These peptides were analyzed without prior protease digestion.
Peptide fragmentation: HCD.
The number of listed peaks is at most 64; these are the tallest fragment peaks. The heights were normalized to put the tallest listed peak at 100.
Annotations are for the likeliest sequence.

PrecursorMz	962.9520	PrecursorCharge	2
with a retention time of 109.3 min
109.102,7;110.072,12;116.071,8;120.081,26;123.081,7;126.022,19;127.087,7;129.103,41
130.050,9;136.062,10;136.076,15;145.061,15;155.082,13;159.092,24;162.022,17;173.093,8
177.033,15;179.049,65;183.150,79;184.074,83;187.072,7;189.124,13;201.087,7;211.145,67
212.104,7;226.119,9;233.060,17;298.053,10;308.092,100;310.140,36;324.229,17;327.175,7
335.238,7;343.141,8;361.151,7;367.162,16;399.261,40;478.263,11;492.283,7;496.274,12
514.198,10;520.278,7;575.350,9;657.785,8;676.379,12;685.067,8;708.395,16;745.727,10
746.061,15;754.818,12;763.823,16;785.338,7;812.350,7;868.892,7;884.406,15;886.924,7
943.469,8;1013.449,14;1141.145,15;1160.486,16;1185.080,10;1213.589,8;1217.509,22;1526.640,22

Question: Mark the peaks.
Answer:
189.124  y(2) +LG
399.261  y(4) +PI
708.395  y(7) +PPD
361.151  b(3) +SSW
785.338  b(6) +WTH
884.406  b(7) +V
1013.449  b(8) +E
1160.486  b(9) +M(ox)
1217.509  b(10) +G
657.785  b(11)++ +P
1526.640  b(13) +PD
763.823  b(13)++
812.350  b(14)++ +P
868.892  b(15)++ +I
496.274  y(5)-H2O
343.141  b(3)-H2O
754.818  b(13)-H2O++
310.140  internal PPD
324.229  internal PIL
367.162  internal GPPD
520.278  internal PPDPI
110.072  H immonium
159.092  W immonium

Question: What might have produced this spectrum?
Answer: SSWWTHVEM(ox)GPPDPILG [0.99]

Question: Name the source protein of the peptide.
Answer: Aspartate aminotransferase, mitochondrial (Got2, P05202), residues 30 to 46.

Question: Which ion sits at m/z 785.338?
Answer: m/z 785.338 is assigned as b(6), that is, the first 6 residues (SSWWTH), charge 1+.

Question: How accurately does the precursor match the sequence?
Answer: m/z (calc) = 962.9485; error = +3.6 ppm.